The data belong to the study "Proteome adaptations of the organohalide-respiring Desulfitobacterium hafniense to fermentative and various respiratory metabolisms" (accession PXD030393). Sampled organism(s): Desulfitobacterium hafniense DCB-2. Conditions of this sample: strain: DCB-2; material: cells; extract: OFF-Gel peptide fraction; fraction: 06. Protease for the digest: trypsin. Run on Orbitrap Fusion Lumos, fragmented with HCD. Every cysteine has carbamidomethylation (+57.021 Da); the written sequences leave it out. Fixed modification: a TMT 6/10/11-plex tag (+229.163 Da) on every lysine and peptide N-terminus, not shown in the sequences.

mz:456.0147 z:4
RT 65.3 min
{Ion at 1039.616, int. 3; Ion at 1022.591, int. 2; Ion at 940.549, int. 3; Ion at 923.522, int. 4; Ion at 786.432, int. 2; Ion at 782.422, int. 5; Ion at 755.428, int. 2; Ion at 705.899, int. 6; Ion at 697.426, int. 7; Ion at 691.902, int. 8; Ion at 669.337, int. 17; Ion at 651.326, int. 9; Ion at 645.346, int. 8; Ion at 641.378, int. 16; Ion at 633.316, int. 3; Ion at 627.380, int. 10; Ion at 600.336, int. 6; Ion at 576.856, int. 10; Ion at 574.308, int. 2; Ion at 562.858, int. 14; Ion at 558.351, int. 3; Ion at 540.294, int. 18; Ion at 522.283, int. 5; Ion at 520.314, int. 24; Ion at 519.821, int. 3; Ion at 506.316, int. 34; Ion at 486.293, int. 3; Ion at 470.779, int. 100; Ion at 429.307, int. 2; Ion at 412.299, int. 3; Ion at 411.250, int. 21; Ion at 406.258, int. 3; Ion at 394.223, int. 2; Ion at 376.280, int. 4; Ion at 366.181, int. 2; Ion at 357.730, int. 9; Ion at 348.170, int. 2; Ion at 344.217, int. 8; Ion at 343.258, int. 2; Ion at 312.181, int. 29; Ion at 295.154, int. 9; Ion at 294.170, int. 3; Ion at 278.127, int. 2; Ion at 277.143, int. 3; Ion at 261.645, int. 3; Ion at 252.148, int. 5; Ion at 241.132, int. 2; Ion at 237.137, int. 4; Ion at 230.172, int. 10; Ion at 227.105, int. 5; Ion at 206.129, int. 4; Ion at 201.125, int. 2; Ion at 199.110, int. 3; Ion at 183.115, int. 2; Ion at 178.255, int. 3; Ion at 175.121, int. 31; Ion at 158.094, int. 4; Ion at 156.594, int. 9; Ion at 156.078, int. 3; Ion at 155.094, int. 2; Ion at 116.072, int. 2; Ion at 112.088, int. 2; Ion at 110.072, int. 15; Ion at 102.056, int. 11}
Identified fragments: 102.056 immonium E; 110.072 immonium H; 112.088 immonium R-NH3; 156.594 y2^2; 158.094 y1-NH3; 175.121 y1; 199.110 PE-CO internal; 206.129 y3^2; 227.105 PE internal; 230.172 cleaved tag; 237.137 VH internal; 261.645 y4-H2O^2; 294.170 y2-H2O; 295.154 y2-NH3; 312.181 y2; 344.217 b1; 348.170 EVH-H2O internal; 357.730 b4^2; 366.181 EVH internal; 394.223 y3-NH3; 406.258 b5^2; 411.250 y3; 429.307 a2; 470.779 b6^2; 520.314 b7^2; 522.283 y4-H2O; 540.294 y4; 558.351 b3; 576.856 b8^2; 641.378 b9^2; 651.326 y5-H2O; 669.337 y5; 697.426 b4-NH3; 705.899 b10^2; 755.428 b11^2; 782.422 y6; 923.522 b6-NH3; 940.549 b6; 1022.591 b7-NH3; 1039.616 b7
Likeliest peptide: NITRPEVIEEVHR
Confidence: confident
Precursor mass error: +10.4 ppm
Matched intensity: 77%
Protein: Homocysteine S-methyltransferase (Dhaf_0839, B8FX16)
Location: 34-46
Species: Desulfitobacterium hafniense
Measured neutral mass: 1820.030 Da